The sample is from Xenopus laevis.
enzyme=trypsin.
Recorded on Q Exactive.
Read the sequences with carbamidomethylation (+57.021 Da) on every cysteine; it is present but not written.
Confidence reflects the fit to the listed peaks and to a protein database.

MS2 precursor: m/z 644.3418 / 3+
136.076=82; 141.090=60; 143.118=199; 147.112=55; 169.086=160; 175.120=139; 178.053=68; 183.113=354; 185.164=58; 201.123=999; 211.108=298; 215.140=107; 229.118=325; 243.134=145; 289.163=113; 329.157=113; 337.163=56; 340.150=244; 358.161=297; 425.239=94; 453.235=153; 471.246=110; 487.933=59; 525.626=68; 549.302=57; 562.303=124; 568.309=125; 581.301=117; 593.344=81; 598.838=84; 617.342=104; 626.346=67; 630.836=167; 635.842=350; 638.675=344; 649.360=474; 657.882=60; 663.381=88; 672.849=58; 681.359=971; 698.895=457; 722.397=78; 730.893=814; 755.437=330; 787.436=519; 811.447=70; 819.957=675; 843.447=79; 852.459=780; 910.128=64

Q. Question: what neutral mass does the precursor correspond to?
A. The m/z less the proton mass (1.00728), all multiplied by 3, is 1930.004 Da.

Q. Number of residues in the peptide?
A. Residue count: 16.

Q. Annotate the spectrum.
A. 175.120 = y1 | 201.123 = a2 | 211.108 = b2-H2O | 215.140 = internal-EL-CO | 229.118 = b2 | 243.134 = internal-EL | 340.150 = b3-H2O | 358.161 = b3 | 453.235 = b4-H2O | 471.246 = b4 | 549.302 = y9-CH4SO^2+ | 568.309 = y14^3+ | 581.301 = y9^2+ | 593.344 = y5 | 598.838 = y10-CH4SO^2+ | 630.836 = y10^2+ | 638.675 = prec-NH3^3+ | 649.360 = y11-CH4SO^2+ | 672.849 = y11-NH3^2+ | 681.359 = y11^2+ | 698.895 = y12-CH4SO^2+ | 730.893 = y12^2+ | 755.437 = y13-CH4SO^2+ | 787.436 = y13^2+ | 843.447 = y14-NH3^2+

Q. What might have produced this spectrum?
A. EVELVTVRHQM(+15.99)FAVTR
Probability correct: 99%